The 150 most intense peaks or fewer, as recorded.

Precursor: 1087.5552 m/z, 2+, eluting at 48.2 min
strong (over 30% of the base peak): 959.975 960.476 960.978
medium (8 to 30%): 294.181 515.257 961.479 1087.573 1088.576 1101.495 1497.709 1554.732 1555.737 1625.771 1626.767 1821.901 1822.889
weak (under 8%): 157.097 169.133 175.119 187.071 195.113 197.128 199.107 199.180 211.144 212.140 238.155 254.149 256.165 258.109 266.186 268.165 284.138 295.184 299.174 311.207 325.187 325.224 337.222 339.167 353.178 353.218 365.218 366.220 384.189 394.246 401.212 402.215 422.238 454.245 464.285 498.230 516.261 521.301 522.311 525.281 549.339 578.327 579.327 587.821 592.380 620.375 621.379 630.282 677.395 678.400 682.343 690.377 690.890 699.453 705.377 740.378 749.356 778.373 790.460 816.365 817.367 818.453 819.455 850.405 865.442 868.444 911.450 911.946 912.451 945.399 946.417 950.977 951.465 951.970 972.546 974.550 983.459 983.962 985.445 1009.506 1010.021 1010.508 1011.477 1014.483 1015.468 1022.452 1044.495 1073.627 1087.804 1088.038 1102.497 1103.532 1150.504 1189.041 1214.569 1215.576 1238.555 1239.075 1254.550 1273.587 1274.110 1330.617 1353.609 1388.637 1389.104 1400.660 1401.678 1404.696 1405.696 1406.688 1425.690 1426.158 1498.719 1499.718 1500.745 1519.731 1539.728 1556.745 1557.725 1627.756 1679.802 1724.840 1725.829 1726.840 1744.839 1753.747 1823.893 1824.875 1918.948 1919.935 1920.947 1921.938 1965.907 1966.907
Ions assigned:
mz,ion
175.119,y1 +R
401.212,y3 +PE
515.257,y4 +N
630.282,y5 +D
816.365,y6 +W
945.399,y7 +E
1101.495,y9 +GV
1214.569,y10 +L
1400.660,y11 +W
1497.709,y12 +P
749.356,y12++
1554.732,y13 +G
1625.771,y14 +A
1724.840,y15 +V
1821.901,y16 +P
911.450,y16++
1918.948,y17 +P
959.975,y17++
1009.506,y18++ +V
157.097,b2 +GV
256.165,b3 +V
353.218,b4 +P
549.339,b6 +PV
620.375,b7 +A
677.395,b8 +G
384.189,y3-NH3
498.230,y4-NH3
950.977,y17-H2O++
951.465,y17-NH3++
238.155,b3-H2O
325.224,a4
592.380,a7
169.133,internal-VP-CO
195.113,internal-PP
197.128,internal-VP
268.165,internal-PVA
284.138,internal-PW
294.181,internal-VPP
325.187,internal-PVAG
365.218,internal-PPVA
422.238,internal-PPVAG
454.245,internal-GPWL
295.184,internal-VPP iso1
366.220,internal-PPVA iso1
402.215,y3 iso1
516.261,y4 iso1
621.379,b7 iso1
678.400,b8 iso1
817.367,y6 iso1
911.946,y16++ iso1
912.451,y16++ iso2
951.970,y17-NH3++ iso1
960.476,y17++ iso1
960.978,y17++ iso2
961.479,y17++ iso3
1102.497,y9 iso1
1215.576,y10 iso1
1498.719,y12 iso1
1499.718,y12 iso2
1555.737,y13 iso1
1556.745,y13 iso2
1626.767,y14 iso1
1627.756,y14 iso2
1725.829,y15 iso1
1726.840,y15 iso2
1822.889,y16 iso1
1823.893,y16 iso2
Putative peptide: GVVPPVAGPWLGVEWDNPER (0.99)
Molecular formula: C101H148N26O28
Monoisotopic mass: 2173.0956 Da
Error: +0.1 ppm
Matched intensity: 82%
From protein: Tubulin-specific chaperone E (TBCE, Q15813)
Position in protein: 27-46
Precursor neutral mass: 2173.096 Da
Order not shown by the fragments: G1-V2, G12-V13, P18-E19

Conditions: The sample material stems from Homo sapiens. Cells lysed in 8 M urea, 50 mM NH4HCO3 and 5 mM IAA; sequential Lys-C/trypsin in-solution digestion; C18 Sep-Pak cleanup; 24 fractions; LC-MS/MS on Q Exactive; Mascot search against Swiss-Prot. Recorded for this sample: run type: fraction series; strain: Hep3B; material: cells; health: hepatocellular carcinoma; method: Q Exactive, data-dependent LC-MS/MS; fraction: fraction 12. Fragmentation was carried out by HCD.